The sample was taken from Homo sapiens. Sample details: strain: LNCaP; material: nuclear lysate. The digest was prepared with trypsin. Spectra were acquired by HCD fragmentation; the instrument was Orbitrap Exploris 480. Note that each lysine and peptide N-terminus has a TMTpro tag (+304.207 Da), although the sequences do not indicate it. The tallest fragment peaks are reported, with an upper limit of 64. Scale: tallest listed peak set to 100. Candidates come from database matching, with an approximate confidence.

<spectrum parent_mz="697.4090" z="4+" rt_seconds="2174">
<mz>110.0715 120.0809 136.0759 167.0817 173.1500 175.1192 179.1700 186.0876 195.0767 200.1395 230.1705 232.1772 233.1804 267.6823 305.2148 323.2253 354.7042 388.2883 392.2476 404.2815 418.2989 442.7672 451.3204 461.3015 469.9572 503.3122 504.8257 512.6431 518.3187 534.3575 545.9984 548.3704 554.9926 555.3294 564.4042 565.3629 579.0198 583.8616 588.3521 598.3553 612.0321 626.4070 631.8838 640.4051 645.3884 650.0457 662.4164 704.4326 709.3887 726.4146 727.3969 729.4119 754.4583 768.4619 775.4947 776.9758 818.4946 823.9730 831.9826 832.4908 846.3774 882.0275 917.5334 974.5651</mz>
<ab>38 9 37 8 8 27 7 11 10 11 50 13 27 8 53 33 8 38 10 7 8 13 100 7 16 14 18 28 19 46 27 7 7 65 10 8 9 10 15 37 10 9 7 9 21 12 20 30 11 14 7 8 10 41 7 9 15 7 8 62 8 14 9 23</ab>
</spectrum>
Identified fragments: {"451.3204": "y1 +K", "598.3553": "y2 +M[Oxidation]", "726.4146": "y3 +Q", "504.8257": "b3(2+) +RKD", "583.8616": "b5(2+) +SA", "640.4051": "b6(2+) +I", "704.4326": "b7(2+) +Q", "469.9572": "b7(3+)", "768.4619": "b8(2+) +Q", "512.6431": "b8(3+)", "832.4908": "b9(2+) +Q", "555.3294": "b9(3+)", "882.0275": "b10(2+) +V", "588.3521": "b10(3+)", "612.0321": "b11(3+) +A", "974.5651": "b12(2+) +N", "650.0457": "b12(3+)", "534.3575": "y2-CH4SO", "662.4164": "y3-CH4SO", "709.3887": "y3-NH3", "775.4947": "y4-CH4SO", "631.8838": "b6-NH3(2+)", "823.9730": "b9-NH3(2+)", "186.0876": "internal AN", "305.2148": "intact tag"}
Sequence: RKDSAIQQQVANLQM[Oxidation]K [secure, 99%]
PTMs: oxidation on M15 | Theoretical neutral mass: 2785.6054 Da | Mass error: +0.5 ppm | Cleavages seen: 12 of 15 | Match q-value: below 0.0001 | Protein: Cytoplasmic dynein 1 heavy chain 1 (DYNC1H1, Q14204) | Location: 1227-1242 | Neutral mass: 2785.607 Da | Residues whose order the peaks leave open: R1-D3, S4-A5